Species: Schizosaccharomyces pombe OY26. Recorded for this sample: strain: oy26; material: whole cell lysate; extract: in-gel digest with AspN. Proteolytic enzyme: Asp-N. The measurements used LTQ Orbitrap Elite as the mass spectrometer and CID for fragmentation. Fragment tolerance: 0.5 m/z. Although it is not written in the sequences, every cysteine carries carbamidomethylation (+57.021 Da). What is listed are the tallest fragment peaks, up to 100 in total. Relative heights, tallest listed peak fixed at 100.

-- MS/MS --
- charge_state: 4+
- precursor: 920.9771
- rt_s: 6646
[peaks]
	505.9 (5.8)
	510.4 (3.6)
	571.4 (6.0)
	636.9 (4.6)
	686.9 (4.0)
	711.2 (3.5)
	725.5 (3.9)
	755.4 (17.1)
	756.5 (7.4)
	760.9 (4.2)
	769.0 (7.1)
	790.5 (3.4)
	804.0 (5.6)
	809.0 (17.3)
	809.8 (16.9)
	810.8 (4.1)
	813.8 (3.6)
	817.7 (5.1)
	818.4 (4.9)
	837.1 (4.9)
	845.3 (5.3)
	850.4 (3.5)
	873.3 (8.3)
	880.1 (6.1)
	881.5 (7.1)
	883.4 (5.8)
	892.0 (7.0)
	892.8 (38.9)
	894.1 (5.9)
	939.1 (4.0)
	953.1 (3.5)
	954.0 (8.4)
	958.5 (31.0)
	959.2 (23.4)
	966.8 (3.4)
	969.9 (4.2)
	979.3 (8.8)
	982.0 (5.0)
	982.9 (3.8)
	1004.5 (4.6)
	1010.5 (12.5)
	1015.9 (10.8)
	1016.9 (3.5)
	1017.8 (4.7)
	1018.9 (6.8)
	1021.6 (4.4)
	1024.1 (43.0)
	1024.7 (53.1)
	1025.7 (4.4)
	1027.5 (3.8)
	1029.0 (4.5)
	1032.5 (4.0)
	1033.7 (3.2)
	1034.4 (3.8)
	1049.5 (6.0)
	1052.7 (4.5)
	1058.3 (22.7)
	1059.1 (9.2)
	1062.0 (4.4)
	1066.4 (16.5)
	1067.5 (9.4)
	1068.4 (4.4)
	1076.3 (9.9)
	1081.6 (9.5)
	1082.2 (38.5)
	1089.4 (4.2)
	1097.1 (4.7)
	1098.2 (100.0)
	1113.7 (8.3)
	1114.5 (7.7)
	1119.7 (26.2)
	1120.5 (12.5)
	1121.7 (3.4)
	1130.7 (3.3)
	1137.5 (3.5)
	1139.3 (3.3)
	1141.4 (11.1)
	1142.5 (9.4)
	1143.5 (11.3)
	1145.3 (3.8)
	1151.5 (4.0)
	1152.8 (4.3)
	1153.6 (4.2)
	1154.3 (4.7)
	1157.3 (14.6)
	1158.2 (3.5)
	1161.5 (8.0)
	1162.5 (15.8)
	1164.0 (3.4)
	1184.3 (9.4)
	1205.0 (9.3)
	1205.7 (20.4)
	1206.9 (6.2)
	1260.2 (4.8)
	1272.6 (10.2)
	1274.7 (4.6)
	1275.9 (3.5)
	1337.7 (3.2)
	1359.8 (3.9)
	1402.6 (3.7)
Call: DPLLAGRASEMMSQFMNGQPVRVVSSHPRLSGLL
Confidence in the match: 0.99
Other possibilities: nothing close
PTMs: none
Molecular formula: C158H262N48O47S3
Calculated mass: 3679.8749 Da
Share of listed intensity explained: 31%
Protein's organism: Schizosaccharomyces pombe
Observed mass: 3679.879 Da
Order not shown by the fragments: D1-P2, L3-A5, G6-S9, Q14-F15, N17-G18, Q19-V24, S26-H27, P28-L33
Peaks accounted for: 755.4 [y7]; 979.3 [y9]; 1066.4 [y10]; 873.3 [y16++]; 958.5 [y18++]; 1024.1 [y19++]; 1161.5 [y21++]; 1205.0 [y22++]; 1157.3 [y32+++]; 510.4 [b5]; 881.5 [b9]; 1010.5 [b10]; 1141.4 [b11]; 1272.6 [b12]; 1184.3 [b33+++]; 809.0 [y15++ or b15-H2O++]; 892.8 [y8 or y17-H2O++]; 1081.6 [b20++ or y30+++]; 756.5 [y7 13C]; 1067.5 [y10 13C]; 1142.5 [b11 13C]